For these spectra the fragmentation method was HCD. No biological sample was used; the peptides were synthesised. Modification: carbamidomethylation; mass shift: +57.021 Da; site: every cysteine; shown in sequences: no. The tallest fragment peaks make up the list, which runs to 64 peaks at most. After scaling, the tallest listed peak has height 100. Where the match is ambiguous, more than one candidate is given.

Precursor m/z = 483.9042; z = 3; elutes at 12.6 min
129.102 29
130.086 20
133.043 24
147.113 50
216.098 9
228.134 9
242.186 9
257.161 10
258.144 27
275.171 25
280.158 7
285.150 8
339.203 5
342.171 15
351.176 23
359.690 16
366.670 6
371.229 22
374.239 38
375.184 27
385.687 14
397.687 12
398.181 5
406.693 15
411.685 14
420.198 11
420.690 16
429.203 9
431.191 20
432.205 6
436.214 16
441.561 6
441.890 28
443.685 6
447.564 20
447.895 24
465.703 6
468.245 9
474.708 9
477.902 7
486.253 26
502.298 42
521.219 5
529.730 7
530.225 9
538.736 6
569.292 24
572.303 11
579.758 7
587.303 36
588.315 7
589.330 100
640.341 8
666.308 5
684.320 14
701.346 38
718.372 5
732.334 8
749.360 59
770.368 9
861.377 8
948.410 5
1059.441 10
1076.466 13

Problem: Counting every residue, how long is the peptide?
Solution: A total of 12 residues.

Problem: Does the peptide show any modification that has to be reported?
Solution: No, there is none to report.

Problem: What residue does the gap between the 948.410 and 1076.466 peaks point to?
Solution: The match is glutamine (Q): gap 128.056, residue mass 128.059.

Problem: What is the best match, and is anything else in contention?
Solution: KLEDTNCSQVQK [near certain, 99%]

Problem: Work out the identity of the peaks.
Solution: 589.330 y5+, 749.360 y6+, 147.113 y1+, 502.298 y4+, 701.346 b6+, 374.239 y3+, 587.303 b5+, 129.102 y1-H2O+, 258.144 y2-NH3+, 375.184 y6++, 486.253 b4+, 275.171 y2+, 133.043 immonium C(cam), 569.292 b5-H2O+, 351.176 b6++, 371.229 b3+, 431.191 b7++, 130.086 y1-NH3+, 342.171 b6-H2O++, 684.320 b6-NH3+, 1076.466 b9+, 572.303 y5-NH3+, 257.161 y2-H2O+, 1059.441 b9-NH3+, 474.708 b8++, 530.225 b9-NH3++, 468.245 b4-H2O+, 242.186 b2+, 216.098 int(TN), 228.134 int(QV), 861.377 b7+, 732.334 y6-NH3+, 285.150 b5-H2O++, 529.730 b9-H2O++, 477.902 prec-H2O+++, 579.758 b10-NH3++, 538.736 b9++, 366.670 y6-NH3++, 465.703 b8-H2O++, 432.205 y7++, 948.410 b8+

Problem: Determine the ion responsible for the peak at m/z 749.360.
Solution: At m/z 749.360 the ion is y6+, which denotes the last 6 residues (CSQVQK), charge 1+.